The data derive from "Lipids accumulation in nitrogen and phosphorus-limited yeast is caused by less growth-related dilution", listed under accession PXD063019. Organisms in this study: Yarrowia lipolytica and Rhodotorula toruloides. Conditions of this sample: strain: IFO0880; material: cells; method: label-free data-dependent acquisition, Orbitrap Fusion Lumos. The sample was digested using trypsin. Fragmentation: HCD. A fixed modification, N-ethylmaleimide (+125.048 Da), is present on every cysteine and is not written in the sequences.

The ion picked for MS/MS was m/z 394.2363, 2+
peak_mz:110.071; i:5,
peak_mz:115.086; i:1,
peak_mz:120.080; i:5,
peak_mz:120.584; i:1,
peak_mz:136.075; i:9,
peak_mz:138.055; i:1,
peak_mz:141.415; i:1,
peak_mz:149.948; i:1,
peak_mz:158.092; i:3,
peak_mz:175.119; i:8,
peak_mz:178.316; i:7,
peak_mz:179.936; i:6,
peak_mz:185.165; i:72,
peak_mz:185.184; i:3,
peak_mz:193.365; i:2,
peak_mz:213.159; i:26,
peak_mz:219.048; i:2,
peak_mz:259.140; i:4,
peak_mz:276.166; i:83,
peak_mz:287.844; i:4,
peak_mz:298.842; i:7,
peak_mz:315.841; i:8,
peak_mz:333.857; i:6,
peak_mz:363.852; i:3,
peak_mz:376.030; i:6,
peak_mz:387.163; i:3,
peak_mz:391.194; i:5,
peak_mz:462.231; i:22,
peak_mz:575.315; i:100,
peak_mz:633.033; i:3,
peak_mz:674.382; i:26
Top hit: IVLADTR
Confidence: 65%
Runners-up: IVIADTR (confidence 35%)
Measured neutral mass: 786.458 Da
Peak identities for the leading candidate:
175.119 → y1
276.166 → y2
391.194 → y3
462.231 → y4
575.315 → y5
674.382 → y6
213.159 → b2
158.092 → y1-17
259.140 → y2-17
185.165 → a2